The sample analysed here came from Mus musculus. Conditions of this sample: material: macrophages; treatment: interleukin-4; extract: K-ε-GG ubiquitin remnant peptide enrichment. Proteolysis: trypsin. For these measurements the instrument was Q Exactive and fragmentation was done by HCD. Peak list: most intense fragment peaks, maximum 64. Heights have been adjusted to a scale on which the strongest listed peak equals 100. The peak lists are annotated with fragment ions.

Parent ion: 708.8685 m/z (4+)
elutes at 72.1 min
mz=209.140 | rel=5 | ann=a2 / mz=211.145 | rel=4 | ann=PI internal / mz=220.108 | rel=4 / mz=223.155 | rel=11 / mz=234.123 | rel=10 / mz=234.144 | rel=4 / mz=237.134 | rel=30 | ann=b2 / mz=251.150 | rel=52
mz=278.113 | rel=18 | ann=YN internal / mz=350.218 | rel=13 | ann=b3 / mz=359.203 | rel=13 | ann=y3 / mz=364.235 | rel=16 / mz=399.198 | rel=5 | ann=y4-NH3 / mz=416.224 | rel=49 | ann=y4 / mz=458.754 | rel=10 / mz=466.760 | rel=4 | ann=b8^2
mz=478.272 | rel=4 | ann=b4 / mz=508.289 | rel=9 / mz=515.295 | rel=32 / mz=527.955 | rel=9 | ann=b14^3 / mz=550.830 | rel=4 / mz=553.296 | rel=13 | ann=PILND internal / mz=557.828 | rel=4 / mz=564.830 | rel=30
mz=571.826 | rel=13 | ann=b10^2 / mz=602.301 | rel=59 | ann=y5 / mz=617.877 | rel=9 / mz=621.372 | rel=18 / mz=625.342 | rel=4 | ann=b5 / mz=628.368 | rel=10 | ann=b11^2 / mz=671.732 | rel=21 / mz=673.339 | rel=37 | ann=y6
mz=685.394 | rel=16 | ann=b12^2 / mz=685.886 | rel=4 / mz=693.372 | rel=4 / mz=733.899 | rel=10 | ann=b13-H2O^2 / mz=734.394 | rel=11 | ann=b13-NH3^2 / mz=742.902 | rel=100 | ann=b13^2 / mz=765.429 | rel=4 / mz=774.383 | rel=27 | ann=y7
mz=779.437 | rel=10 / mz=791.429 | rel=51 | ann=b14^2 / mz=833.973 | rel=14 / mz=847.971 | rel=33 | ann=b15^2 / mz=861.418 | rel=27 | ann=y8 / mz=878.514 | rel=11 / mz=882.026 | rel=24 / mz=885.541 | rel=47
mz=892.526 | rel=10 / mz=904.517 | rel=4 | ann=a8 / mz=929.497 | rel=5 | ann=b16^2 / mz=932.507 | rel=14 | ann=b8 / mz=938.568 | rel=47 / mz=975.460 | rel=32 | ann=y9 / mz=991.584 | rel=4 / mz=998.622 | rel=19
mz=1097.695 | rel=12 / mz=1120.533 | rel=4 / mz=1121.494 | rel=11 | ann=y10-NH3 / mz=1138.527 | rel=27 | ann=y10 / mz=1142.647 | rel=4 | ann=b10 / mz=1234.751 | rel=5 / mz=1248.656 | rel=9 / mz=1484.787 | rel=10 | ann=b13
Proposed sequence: VHLQFLGHPILNDPIYNSTAWGPSR (high, 99%)
Modifications: none | Elemental formula: C131H194N36O35 | Monoisotopic mass: 2831.4507 Da | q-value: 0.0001
Apparently also in the isolation window: IHLGSVTALHVLPGLLVTASK (3+), giving 234.144 -> y2; 251.150 -> b2; 364.235 -> b3; 508.289 -> b5; 779.437 -> b8; 885.541 -> y9; 892.526 -> b9; 998.622 -> y10; 1097.695 -> y11; 1234.751 -> y12